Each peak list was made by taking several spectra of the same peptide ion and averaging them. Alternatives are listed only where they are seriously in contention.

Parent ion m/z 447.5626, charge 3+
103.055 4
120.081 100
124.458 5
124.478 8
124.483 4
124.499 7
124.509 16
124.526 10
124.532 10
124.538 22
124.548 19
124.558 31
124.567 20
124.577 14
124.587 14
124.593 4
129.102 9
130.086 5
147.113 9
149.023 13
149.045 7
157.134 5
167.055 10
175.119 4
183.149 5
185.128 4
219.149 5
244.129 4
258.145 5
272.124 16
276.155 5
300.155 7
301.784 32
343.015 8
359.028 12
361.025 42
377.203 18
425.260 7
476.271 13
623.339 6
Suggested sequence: DGVIADFFVTEK
ID confidence: 0.99
Molecular formula: C62H93N13O20; Monoisotopic mass: 1339.6660 Da; Matched intensity: 37%; Protein match: Cell shape-determining protein MreB (mreB, P0A9X4); Location: 78-89
Ions assigned: 120.081 (immonium F); 377.203 (y3); 272.124 (b3); 476.271 (y4); 129.102 (y1-H2O); 147.113 (y1); 300.155 (int(IAD)); 623.339 (y5); 258.145 (y2-H2O); 276.155 (y2); 130.086 (y1-NH3); 244.129 (a3)

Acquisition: Organism(s): Escherichia coli. Fragment ions were generated by HCD.